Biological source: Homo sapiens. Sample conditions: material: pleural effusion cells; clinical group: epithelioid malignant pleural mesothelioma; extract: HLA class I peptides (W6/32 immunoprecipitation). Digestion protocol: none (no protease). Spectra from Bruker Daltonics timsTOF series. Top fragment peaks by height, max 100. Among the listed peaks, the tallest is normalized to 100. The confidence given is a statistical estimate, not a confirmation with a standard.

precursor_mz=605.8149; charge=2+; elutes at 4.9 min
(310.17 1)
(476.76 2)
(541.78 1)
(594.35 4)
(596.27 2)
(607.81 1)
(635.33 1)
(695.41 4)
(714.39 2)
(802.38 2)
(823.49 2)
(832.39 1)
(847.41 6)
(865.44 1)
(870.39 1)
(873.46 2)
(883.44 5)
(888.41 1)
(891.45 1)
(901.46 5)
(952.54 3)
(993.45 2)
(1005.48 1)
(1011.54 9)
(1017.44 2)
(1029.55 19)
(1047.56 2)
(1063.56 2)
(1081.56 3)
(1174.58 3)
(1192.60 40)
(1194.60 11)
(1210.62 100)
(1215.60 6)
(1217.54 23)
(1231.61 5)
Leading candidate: EEEKTGKVKY (99%)
Molecular formula: C53H87N13O19; Explained intensity: 59%; Protein's organism: Homo sapiens; Measured neutral mass: 1209.615 Da; Residues the ladder does not order: G6-K7
Identified fragments:
310.17 → y2
476.76 → y8 2+
594.35 → y5
695.41 → y6
802.38 → b7
823.49 → y7
873.46 → a8
883.44 → b8-H2O
901.46 → b8
952.54 → y8
1011.54 → b9-H2O
1029.55 → b9
1063.56 → y9-H2O
1081.56 → y9
1210.62 → precursor